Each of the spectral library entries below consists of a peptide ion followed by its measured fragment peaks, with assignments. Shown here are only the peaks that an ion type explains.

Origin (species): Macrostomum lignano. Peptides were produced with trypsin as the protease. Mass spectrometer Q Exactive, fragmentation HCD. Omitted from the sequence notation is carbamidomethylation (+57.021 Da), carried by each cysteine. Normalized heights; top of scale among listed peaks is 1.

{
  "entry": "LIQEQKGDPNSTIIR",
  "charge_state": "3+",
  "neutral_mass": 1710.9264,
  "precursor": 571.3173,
  "m_z": [101.071,175.119,199.181,212.103,227.175,230.114,240.098,258.108,288.203,301.151,368.156,386.167,400.735,401.287,502.335,550.806,589.367,605.831,606.325,670.353,703.410,734.381,734.877,743.387,783.438,800.463,915.491,972.511,1100.606],
  "rel_int": [0.20,0.21,1.00,0.11,0.18,0.06,0.13,0.12,0.09,0.06,0.06,0.05,0.11,0.13,0.11,0.11,0.22,0.06,0.08,0.10,0.11,0.20,0.32,0.09,0.06,0.81,0.06,0.28,0.09],
  "ann": ["immonium Q","y1","a2","int. PN","b2","int. QE-CO","int. QE-H2O","int. QE","y2","int. KGD","int. QEQ-H2O","int. QEQ","y7++","y3","y4","y10++","y5","y11-H2O++","y11-NH3++","y12-H2O++","y6","y13-H2O++","y13-NH3++","y13++","y7-NH3","y7","y8","y9","y10"]
}
Chance of being right: 0.99

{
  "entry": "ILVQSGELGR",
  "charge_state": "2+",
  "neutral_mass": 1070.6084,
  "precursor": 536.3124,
  "m_z": [101.071,158.092,175.119,185.165,187.071,199.181,213.160,227.175,228.134,232.140,274.104,326.244,345.225,364.688,531.289,618.321,728.369,729.354,746.380,845.448,958.532],
  "rel_int": [0.07,0.05,0.21,0.13,0.06,1.00,0.07,0.96,0.17,0.10,0.06,0.05,0.19,0.15,0.23,0.87,0.14,0.23,0.72,0.91,0.15],
  "ann": ["immonium Q","y1-NH3","y1","int. LV-CO","int. GE","a2","int. LV","b2","int. VQ","y2","int. SGE","b3","y3","y7-H2O++","y5","y6","y7-H2O","y7-NH3","y7","y8","y9"]
}
Chance of being right: 0.99

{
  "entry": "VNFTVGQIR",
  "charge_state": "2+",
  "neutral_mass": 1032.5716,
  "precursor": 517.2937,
  "m_z": [101.071,120.081,158.093,173.129,175.120,186.087,186.124,197.093,201.124,214.119,221.128,234.124,249.124,262.119,271.177,285.155,288.203,361.186,444.224,456.255,473.284,555.325,572.352,673.400,820.469,934.512],
  "rel_int": [0.07,0.73,0.09,0.13,0.46,0.13,0.20,0.42,0.16,1.00,0.12,0.27,0.12,0.12,0.18,0.12,0.08,0.08,0.08,0.10,0.89,0.07,0.89,0.95,0.90,0.16],
  "ann": ["immonium Q","immonium F","y1-NH3","int. TV-CO","y1","int. GQ","a2","b2-NH3","int. TV","b2","int. FT-CO","int. NF-CO","int. FT","int. NF","y2-NH3","int. VGQ","y2","b3","b4-H2O","y4-NH3","y4","y5-NH3","y5","y6","y7","y8"]
}
Chance of being right: 0.99

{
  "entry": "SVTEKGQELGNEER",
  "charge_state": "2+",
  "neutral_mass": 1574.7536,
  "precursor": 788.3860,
  "m_z": [159.113,175.119,187.108,203.103,213.087,231.098,240.134,258.145,270.145,288.155,304.161,341.182,359.192,371.193,399.187,417.198,433.205,547.247,571.776,580.289,584.305,602.314,604.269,635.806,644.811,686.825,695.334,717.353,779.378,779.877,846.396,957.432,974.454,1014.450,1031.476,1159.571,1288.613,1389.661],
  "rel_int": [0.49,0.19,0.38,0.07,0.08,0.16,0.24,0.06,0.18,0.20,0.22,0.05,0.09,0.04,0.14,0.06,0.04,0.04,0.04,0.35,0.04,0.05,0.27,0.04,0.07,0.05,0.30,0.22,0.11,0.14,0.20,0.03,0.14,0.06,1.00,0.24,0.10,0.12],
  "ann": ["a2","y1","b2","int. TE-CO","int. TE-H2O","int. TE","int. EK-H2O","int. EK","b3-H2O","b3","y2","int. TEK-H2O","int. TEK","int. QEL","b4-H2O","b4","y3","y4","y10-NH3++","y10++","b6-H2O","b6","y5","y11-H2O++","y11++","y12-NH3++","y12++","y6","prec-H2O++","prec-NH3++","y7","y8-NH3","y8","y9-NH3","y9","y10","y11","y12"]
}
Chance of being right: 0.99